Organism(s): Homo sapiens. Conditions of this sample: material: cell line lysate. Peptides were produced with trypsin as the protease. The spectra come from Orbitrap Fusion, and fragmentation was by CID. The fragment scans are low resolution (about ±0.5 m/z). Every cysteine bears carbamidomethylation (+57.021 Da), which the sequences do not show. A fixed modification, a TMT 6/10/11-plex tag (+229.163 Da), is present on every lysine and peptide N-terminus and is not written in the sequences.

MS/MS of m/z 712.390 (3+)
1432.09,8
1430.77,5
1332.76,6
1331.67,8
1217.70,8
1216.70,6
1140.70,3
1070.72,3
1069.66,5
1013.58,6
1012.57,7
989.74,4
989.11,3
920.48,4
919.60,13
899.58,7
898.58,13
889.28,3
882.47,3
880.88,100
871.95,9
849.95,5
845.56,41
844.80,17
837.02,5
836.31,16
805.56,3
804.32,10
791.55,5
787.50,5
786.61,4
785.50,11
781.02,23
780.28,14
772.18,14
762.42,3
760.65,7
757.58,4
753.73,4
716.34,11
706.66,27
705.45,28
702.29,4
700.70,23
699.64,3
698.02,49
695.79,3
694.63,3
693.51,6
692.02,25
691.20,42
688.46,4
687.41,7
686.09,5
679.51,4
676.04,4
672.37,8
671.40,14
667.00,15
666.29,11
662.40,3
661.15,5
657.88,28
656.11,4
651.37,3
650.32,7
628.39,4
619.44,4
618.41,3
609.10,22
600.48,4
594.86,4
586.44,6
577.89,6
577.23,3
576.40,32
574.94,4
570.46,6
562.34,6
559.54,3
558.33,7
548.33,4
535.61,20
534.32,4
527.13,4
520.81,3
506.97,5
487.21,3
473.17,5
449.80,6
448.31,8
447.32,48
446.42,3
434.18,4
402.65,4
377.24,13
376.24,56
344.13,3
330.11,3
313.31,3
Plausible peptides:
1) AWALNLNGFDVEEAK, probability 99%
Molecular formula: C92[13C]8H153N21[15N]2O28; Protein: Cell division cycle protein 20 homolog (CDC20, Q12834); Residues: 115-129; Measured neutral mass: 2134.148 Da
Peak labels: 376.24 y1; 377.24 y1+i; 447.32 y2; 448.31 y2+i; 535.61 b8^2; 558.33 b3; 562.34 y8^2; 576.40 y3; 577.23 y3+i; 609.10 b9^2; 619.44 y9^2; 666.29 b10^2; 671.40 b4; 672.37 b4+i; 676.04 y10^2; 687.41 y4-H2O; 705.45 y4; 716.34 b11^2; 780.28 b12^2 or y12-H2O^2; 785.50 b5; 786.61 b5+i; 787.50 y5-NH3; 844.80 b13^2; 880.88 b14^2; 898.58 b6; 899.58 b6+i; 919.60 y6; 920.48 y6+i; 1012.57 b7; 1013.58 b7+i; 1069.66 b8; 1070.72 b8+i; 1216.70 b9; 1331.67 b10; 1430.77 b11